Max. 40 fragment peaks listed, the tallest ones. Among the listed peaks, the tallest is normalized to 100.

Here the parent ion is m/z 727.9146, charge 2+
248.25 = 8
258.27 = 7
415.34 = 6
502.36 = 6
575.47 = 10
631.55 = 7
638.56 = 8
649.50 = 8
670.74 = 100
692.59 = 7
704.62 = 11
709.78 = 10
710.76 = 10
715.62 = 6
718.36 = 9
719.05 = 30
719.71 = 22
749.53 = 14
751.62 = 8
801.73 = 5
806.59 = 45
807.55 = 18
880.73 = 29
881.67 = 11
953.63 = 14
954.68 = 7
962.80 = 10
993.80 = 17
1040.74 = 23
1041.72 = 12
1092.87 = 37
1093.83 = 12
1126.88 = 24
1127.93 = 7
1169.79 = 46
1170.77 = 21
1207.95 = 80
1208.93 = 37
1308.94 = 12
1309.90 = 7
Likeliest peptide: DGRPVLIELVDTK
Confidence: confident
PTMs: none | Formula: C64H111N17O21 | Monoisotopic mass: 1453.8140 Da | Precursor mass error: +0.4 ppm | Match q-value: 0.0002 | Precursor neutral mass: 1453.815 Da
Explained peaks:
248.25 = 8 [y2+]
258.27 = 7 [?]
415.34 = 6 [?]
502.36 = 6 [?]
575.47 = 10 [y5+]
631.55 = 7 [?]
638.56 = 8 [b6+]
649.50 = 8 [?]
670.74 = 100 [y12++]
692.59 = 7 [?]
704.62 = 11 [y6+]
709.78 = 10 [?]
710.76 = 10 [?]
715.62 = 6 [?]
718.36 = 9 [?]
719.05 = 30 [precursor-H2O++]
719.71 = 22 [?]
749.53 = 14 [?]
751.62 = 8 [b7+]
801.73 = 5 [?]
806.59 = 45 [?]
807.55 = 18 [?]
880.73 = 29 [b8+]
881.67 = 11 [b8+ 13C]
953.63 = 14 [?]
954.68 = 7 [?]
962.80 = 10 [?]
993.80 = 17 [b9+]
1040.74 = 23 [?]
1041.72 = 12 [?]
1092.87 = 37 [b10+]
1093.83 = 12 [b10+ 13C]
1126.88 = 24 [y10+]
1127.93 = 7 [y10+ 13C]
1169.79 = 46 [?]
1170.77 = 21 [?]
1207.95 = 80 [b11+]
1208.93 = 37 [b11+ 13C]
1308.94 = 12 [b12+]
1309.90 = 7 [b12+ 13C]

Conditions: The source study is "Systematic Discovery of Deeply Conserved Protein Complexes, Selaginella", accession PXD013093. Sample organism: Selaginella moellendorffii. Conditions of this sample: run type: fraction series; material: green tissue; extract: native protein extract, size exclusion chromatography; fraction: SEC fraction 23. The protease used was trypsin. Data acquired on Orbitrap Fusion Lumos. Fragment masses are of low resolution, good to about 0.5 m/z.